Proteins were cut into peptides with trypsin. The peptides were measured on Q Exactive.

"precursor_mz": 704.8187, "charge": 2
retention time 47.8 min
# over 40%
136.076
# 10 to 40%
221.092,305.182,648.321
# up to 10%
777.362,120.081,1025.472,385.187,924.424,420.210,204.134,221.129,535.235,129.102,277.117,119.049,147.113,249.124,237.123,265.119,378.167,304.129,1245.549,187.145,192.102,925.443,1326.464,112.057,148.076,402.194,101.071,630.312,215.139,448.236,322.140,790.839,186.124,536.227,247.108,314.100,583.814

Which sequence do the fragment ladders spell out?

At charge 2+, a precursor m/z of 704.8187 gives a neutral mass of 1407.623 Da.

y series | from C-terminus | start H2O + H+ (19.018):
y1 147.113: +128.095 = K
y2 204.134: +57.021 = G
y3 305.182: +101.048 = T
y4 420.210: +115.028 = D
y5 535.235: +115.025 = D
y6 648.321: +113.086 = L/I
y7 777.362: +129.041 = E
y8 924.424: +147.062 = F
y9 1025.472: +101.048 = T
Difference between MH+ and the last y ion: 383.16 = a gap that this step does not resolve

Putting the steps together: {383.16}TFELDDTGK. This is not a full sequence. L = Leu or Ile.

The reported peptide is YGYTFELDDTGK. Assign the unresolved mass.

383.16 = YGY (calculated 383.148)
Peptide mass: 1407.619 Da (calculated).

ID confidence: 99%
What each peak is:
120.081 → imm F
129.102 → y1-H2O
136.076 → imm Y
147.113 → y1
186.124 → y2-H2O
204.134 → y2
221.092 → b2
221.129 → int(TF-CO)
237.123 → int(YT-CO)
247.108 → int(YT-H2O)
249.124 → int(TF)
265.119 → int(YT)
277.117 → int(FE)
304.129 → int(GYT-H2O)
305.182 → y3
322.140 → int(GYT)
378.167 → int(TFE)
402.194 → y4-H2O
420.210 → y4
535.235 → y5
630.312 → y6-H2O
648.321 → y6
777.362 → y7
924.424 → y8
1025.472 → y9